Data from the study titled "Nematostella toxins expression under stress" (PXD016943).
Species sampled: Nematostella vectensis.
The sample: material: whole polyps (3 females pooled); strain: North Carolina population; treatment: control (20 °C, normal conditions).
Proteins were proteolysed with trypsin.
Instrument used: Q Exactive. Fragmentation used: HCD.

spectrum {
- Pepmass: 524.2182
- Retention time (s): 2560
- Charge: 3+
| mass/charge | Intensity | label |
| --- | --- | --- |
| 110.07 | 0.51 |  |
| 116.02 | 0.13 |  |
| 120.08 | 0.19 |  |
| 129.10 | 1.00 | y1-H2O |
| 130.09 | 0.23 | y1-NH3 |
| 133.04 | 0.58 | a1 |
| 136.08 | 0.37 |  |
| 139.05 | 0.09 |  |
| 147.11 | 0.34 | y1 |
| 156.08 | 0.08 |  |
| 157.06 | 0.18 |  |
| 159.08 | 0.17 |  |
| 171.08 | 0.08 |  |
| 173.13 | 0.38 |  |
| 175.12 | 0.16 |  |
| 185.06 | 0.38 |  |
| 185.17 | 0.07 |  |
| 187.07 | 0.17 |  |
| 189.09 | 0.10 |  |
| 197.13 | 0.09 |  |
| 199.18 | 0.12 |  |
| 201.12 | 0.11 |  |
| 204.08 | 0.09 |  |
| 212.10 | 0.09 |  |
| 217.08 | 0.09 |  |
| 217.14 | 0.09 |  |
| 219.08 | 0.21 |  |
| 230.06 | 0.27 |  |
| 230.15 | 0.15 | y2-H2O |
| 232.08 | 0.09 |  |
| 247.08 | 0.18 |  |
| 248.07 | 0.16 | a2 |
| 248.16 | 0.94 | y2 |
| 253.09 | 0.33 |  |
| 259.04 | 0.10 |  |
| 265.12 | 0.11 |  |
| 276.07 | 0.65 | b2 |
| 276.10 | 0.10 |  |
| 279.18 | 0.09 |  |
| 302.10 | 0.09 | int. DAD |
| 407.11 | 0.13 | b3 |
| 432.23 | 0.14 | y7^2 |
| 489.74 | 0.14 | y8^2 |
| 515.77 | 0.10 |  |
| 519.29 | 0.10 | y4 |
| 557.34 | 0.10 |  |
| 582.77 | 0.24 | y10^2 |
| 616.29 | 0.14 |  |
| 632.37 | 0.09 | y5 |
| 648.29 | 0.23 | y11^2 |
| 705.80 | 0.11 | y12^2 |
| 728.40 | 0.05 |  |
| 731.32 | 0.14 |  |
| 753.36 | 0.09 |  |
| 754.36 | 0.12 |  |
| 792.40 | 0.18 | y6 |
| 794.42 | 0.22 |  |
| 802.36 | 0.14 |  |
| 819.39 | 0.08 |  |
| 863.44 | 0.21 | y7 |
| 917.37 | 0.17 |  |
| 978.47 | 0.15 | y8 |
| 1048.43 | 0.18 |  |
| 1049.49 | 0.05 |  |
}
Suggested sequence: C(+57.02)DMDADAC(+57.02)IRDTK
Match confidence: near certain
Next best: none found
Modifications: carbamidomethylation on C1 and carbamidomethylation on C8 | Formula: C59H99N19O25S3 | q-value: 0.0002 | Protein's organism: Nematostella vectensis | Observed mass: 1569.633 Da | Residues the ladder does not order: D4-A5, R10-D11